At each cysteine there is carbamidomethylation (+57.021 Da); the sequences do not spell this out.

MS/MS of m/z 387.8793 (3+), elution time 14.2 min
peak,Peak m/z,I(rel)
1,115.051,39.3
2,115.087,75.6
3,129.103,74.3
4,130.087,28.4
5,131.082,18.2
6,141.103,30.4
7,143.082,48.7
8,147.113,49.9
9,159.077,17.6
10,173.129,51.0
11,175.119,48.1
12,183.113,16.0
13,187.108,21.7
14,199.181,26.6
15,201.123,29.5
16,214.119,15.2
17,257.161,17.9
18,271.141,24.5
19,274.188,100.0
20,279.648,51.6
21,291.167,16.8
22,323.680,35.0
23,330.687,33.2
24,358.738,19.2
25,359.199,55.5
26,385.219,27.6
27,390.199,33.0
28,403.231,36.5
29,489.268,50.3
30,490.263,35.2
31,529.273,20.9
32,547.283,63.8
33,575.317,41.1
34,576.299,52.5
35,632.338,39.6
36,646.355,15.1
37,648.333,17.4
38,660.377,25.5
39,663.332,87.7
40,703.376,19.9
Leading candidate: LK[GG]SATGSEVR
Est. probability: 98%
Formula: C47H84N16O18; Theoretical neutral mass: 1160.6149 Da; Backbone bonds with an ion: 6 of 9; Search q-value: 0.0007; Taxon: Homo sapiens; Precursor neutral mass: 1160.616 Da; Residues the ladder does not order: L1-A4
Identified fragments: 175.119 (y1); 257.161 (y2-NH3); 274.188 (y2); 385.219 (y3-H2O); 403.231 (y3); 490.263 (y4); 529.273 (y5-H2O); 547.283 (y5); 648.333 (y6)

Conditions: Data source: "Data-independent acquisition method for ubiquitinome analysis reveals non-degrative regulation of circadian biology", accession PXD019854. Sample source (organism): Homo sapiens. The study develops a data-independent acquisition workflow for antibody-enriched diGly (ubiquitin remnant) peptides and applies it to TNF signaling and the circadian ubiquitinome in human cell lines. Sample details: strain: U2OS; material: cells; treatment: MG132 (proteasome inhibitor); dose: 10 µM; time: 4 h; medium: DMEM with 10% fetal bovine serum; extract: diGly (K-ε-GG) antibody enrichment; fraction: pool P1. Digestion protease: trypsin. Instrument used: Q Exactive. Fragmentation used: HCD.